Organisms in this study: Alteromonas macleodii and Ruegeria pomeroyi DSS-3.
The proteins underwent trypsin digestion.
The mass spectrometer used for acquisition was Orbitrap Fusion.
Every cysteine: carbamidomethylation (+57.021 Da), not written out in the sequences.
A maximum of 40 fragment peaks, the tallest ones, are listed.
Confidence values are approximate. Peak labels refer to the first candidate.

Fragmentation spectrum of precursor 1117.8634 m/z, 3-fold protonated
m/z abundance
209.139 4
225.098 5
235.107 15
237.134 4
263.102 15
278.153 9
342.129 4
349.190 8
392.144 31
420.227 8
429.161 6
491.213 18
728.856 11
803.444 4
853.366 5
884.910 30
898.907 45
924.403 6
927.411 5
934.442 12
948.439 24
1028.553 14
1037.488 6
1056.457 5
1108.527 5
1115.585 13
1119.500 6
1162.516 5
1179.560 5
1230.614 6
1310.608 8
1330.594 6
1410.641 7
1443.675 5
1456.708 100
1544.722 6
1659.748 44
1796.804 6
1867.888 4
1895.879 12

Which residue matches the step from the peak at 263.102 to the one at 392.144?
Taking the difference yields 129.042, in agreement with glutamate (E), residue mass 129.043.

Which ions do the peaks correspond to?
{"y2 +MK": 278.153, "y3 +A": 349.190, "y4 +A": 420.227, "y8": 803.444, "y10 +PQ": 1028.553, "y11 +S": 1115.585, "y12 +D": 1230.614, "y14 +PE": 1456.708, "y14++": 728.856, "b2 +DF": 263.102, "b3 +E": 392.144, "b4 +V": 491.213, "b12": 1330.594, "b13 +I": 1443.675, "b14 +T": 1544.722, "b15 +D": 1659.748, "b16 +H": 1796.804, "b16++": 898.907, "b17 +V": 1895.879, "b17++": 948.439, "b21++": 1162.516, "a2": 235.107, "a17": 1867.888, "int(HV-CO)": 209.139, "int(HV)": 237.134, "int(PED)": 342.129, "int(PEDS)": 429.161}

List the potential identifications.
DFEVIEGGPDRDITDHVPEDSPQAQALAAMK
Posterior probability: 99%
Next best: none found